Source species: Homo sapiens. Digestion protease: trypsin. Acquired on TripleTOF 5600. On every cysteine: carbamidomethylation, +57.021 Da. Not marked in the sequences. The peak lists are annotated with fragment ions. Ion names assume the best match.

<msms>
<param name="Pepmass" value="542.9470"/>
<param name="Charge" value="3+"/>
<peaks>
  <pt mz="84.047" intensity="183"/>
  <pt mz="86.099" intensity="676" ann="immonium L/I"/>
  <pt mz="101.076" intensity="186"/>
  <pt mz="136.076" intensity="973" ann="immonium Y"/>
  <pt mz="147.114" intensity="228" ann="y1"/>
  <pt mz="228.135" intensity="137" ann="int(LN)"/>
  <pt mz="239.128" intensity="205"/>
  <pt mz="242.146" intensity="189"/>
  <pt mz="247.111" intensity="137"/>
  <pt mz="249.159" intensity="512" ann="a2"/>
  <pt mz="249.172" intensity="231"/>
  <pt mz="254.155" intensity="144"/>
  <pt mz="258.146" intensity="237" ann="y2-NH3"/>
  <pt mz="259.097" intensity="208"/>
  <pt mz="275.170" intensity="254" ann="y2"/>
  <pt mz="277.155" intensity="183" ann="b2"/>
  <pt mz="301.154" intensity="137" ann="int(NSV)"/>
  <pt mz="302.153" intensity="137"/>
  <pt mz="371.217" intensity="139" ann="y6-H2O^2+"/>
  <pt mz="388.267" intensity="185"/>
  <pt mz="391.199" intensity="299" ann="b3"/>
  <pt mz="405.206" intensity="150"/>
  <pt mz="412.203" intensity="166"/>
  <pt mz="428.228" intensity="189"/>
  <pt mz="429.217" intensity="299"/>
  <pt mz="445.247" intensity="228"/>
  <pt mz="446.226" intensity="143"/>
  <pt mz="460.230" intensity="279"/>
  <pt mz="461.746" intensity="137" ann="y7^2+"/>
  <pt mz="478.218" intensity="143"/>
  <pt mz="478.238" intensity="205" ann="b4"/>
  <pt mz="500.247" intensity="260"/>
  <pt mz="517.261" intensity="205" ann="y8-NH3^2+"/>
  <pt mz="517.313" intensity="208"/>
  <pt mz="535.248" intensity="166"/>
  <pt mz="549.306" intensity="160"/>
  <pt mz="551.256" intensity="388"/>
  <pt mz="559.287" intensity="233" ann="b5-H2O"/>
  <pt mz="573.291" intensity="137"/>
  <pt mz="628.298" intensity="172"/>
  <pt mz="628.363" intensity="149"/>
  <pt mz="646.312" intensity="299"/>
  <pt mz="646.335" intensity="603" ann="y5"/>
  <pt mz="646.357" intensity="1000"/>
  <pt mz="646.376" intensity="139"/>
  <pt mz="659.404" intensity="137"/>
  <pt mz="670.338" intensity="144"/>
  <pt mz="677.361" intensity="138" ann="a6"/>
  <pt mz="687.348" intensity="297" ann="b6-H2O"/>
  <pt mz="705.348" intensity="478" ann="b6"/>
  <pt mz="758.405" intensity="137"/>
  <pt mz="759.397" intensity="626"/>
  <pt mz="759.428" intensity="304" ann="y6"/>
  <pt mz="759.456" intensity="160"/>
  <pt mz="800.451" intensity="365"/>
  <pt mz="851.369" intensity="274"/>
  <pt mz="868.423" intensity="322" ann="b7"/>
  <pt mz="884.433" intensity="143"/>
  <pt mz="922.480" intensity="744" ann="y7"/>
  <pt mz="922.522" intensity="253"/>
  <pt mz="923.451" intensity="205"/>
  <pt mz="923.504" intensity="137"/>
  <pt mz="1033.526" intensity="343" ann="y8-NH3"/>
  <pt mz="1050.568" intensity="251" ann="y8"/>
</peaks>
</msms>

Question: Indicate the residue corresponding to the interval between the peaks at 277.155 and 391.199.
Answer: Here the gap is 114.044, a match for asparagine (N) with its residue mass of 114.043.

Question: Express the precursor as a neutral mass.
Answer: With 1.00728 as the proton mass, (m/z − 1.00728) × 3 = 1625.819 Da.

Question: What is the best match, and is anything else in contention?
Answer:
  YLNSVQYIEELQK [firm, 99%]

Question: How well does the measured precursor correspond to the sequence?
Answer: theoretical_mz=542.9506; error=-6.7 ppm.